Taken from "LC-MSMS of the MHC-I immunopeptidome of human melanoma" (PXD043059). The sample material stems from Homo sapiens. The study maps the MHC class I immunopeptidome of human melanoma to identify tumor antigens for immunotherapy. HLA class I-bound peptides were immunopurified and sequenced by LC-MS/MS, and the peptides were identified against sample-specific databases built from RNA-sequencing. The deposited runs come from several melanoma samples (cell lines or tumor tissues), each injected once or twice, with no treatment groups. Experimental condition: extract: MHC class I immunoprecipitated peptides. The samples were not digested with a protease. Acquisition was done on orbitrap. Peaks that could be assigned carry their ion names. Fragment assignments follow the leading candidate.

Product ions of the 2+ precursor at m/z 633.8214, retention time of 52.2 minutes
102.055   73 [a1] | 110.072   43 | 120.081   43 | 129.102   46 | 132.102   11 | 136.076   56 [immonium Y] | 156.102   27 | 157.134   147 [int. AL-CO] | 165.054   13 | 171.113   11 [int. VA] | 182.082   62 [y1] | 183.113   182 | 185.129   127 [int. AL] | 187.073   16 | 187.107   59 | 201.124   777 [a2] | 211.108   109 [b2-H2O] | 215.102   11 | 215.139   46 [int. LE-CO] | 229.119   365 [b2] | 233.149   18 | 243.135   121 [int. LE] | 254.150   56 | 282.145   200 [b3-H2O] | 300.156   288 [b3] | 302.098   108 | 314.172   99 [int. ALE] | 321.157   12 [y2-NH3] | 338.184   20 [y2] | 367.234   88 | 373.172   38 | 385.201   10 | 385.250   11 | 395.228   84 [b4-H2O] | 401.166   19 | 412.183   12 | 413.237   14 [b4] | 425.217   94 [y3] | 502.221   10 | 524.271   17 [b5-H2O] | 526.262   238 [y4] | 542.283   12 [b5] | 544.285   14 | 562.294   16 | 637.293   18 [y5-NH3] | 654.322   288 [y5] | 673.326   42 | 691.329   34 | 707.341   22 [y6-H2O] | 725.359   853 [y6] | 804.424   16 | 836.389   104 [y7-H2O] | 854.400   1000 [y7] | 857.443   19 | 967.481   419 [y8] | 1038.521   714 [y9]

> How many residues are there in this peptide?
11 amino acid residues.

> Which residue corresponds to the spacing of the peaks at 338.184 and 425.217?
gap=87.033; residue=serine (S); residue mass=87.032

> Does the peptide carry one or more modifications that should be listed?
None to report.

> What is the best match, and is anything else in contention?
EVALEAQTSRY
Estimated confidence: 99%

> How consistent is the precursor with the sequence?
The error is +2.4 ppm relative to the theoretical m/z of 633.8199.

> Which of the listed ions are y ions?
y1, y2, y3, y4, y5, y6, y7, y8 and y9.

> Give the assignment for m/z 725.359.
The ion y6 gives the peak at m/z 725.359; it corresponds to the last 6 residues (AQTSRY), charge 1+.